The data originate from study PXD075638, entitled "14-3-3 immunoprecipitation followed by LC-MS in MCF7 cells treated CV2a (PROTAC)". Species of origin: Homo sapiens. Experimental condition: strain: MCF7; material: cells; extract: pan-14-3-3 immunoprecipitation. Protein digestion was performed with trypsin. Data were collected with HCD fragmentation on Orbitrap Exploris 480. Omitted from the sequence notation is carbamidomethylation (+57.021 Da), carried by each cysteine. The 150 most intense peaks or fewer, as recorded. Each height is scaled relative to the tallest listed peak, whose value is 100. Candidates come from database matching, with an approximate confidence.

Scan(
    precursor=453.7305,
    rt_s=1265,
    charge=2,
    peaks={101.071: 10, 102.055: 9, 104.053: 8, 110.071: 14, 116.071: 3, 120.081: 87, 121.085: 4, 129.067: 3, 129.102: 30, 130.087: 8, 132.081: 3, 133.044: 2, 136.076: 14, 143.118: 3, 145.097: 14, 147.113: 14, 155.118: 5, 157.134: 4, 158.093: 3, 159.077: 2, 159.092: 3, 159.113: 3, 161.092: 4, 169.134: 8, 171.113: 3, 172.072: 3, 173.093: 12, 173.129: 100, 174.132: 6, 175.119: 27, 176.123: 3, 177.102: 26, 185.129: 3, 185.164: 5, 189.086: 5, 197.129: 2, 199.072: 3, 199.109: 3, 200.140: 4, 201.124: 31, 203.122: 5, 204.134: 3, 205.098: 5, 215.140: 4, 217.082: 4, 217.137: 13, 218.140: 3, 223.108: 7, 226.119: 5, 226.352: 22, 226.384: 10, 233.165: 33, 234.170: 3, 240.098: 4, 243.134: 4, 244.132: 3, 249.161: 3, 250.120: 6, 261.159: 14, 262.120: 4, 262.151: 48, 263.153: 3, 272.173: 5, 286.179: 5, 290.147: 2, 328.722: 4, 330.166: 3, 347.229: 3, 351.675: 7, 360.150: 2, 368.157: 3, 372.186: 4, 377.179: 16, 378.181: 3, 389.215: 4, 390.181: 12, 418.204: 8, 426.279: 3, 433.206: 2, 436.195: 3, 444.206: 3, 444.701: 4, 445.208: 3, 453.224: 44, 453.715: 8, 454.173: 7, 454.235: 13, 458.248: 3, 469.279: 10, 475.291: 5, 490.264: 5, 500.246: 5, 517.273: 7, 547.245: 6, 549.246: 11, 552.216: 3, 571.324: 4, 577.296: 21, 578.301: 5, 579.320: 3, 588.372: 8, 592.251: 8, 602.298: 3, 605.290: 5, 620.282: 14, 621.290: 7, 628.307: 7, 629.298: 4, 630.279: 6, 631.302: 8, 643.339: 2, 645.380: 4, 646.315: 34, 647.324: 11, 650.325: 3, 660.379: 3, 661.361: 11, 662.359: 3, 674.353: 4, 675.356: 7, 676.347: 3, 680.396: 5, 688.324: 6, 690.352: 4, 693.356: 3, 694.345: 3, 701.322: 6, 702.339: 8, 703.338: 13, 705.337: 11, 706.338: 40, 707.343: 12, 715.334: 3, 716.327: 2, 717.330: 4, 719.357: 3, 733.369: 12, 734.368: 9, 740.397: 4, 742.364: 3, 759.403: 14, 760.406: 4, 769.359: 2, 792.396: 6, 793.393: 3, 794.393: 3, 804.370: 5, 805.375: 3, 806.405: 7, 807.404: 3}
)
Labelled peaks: 102.055: E immonium | 158.093: y1-NH3 | 173.129: a2 | 174.132: a2 M+1 | 175.119: y1 | 176.123: y1 M+1 | 201.124: b2 | 290.147: y2 | 330.166: b3 | 372.186: y3-NH3 | 389.215: y3 | 490.264: y4 | 577.296: y5 | 578.301: y5 M+1 | 688.324: y6-H2O | 706.338: y6 | 707.343: y6 M+1
Peptide call: TVESTVDR, probability 0.98
PTMs: none; Error: +1.1 ppm; Explained intensity: 21%; Bonds covered: 6 of 7; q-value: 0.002